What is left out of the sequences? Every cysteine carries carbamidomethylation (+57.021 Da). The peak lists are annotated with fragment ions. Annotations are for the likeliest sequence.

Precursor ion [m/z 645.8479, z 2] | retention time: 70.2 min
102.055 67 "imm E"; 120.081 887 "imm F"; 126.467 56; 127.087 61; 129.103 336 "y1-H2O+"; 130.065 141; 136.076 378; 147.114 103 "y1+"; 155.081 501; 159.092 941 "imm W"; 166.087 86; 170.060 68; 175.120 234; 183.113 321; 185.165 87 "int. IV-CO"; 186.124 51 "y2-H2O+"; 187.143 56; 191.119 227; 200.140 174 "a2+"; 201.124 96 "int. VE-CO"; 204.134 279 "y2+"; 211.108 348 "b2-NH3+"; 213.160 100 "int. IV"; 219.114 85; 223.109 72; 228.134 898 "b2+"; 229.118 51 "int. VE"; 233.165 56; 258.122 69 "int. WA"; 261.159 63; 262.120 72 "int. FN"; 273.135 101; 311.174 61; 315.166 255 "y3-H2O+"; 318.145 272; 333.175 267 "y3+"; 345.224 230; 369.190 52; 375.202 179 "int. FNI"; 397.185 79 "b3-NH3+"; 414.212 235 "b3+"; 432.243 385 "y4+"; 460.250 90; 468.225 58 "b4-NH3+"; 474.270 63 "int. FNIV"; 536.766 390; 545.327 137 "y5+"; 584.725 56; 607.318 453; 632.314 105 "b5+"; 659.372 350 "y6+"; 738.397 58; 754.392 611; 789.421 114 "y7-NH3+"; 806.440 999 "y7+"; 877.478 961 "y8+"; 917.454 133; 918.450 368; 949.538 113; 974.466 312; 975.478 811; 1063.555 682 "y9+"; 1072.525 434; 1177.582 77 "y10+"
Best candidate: LNWAFNIVEGK
Certainty: almost certain, 99%
Mods: none | Formula: C61H91N15O16 | Error: +3.4 ppm | Explained intensity: 58% | Protein: Scavenger mRNA decapping enzyme (SMACR_07057, A0A8S8ZF18) | Protein's organism: Sordaria macrospora | Precursor neutral mass: 1289.681 Da | Residues the ladder does not order: none
Probable co-eluting peptide: FAPGYFFDAVR/2 at m/z 645.32, with y1+ 175.120, b2+ 219.114, y3+ 345.224, y4+ 460.250, y5+ 607.318, y6+ 754.392, y7+ 917.454, y8+ 974.466

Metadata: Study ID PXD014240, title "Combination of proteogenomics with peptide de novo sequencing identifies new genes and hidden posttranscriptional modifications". Sample from Sordaria macrospora. Sample details: strain: R19027 (wild type); genotype: wild type; genome: PRJNA391581; material: mycelium; time: 7 days; medium: BMM liquid medium; method: trypsin digestion, pH 8. For digestion, trypsin was used.